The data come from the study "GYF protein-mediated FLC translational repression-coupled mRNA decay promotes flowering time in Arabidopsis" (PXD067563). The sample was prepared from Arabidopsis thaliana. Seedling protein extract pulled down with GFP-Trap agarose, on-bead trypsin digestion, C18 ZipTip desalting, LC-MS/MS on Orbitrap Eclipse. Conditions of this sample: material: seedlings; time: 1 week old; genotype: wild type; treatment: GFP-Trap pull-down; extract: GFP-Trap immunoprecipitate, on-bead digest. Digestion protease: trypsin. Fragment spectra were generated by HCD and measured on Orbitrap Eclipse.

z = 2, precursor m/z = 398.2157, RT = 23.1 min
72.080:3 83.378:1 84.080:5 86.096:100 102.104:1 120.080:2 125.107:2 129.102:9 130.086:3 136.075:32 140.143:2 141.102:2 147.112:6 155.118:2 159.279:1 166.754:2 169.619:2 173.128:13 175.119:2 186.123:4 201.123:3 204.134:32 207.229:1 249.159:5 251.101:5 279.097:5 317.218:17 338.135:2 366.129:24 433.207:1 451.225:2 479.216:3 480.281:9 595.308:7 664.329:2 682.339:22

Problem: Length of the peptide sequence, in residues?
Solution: 7 residues long.

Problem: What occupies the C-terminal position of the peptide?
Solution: K = lysine.

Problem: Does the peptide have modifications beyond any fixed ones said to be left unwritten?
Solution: None.

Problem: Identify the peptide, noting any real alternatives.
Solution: LSDYIGK (99%)

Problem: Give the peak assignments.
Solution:
  84.080 imm K-17
  86.096 imm L/I
  129.102 y1-18
  130.086 y1-17
  136.075 imm Y
  147.112 y1
  173.128 a2
  186.123 y2-18
  201.123 b2
  204.134 y2
  251.101 int(DY-28)
  279.097 int(DY)
  317.218 y3
  366.129 int(SDY)
  479.216 b4
  480.281 y4
  595.308 y5
  664.329 y6-18
  682.339 y6

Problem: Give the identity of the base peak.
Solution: m/z 86.096 = imm L/I; the immonium ion of leucine or isoleucine.

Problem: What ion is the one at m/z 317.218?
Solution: The ion y3 gives the peak at m/z 317.218; it corresponds to the last 3 residues (IGK), charge 1+.

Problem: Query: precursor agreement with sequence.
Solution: Compared with the calculated m/z (398.2160), the error amounts to -0.7 ppm.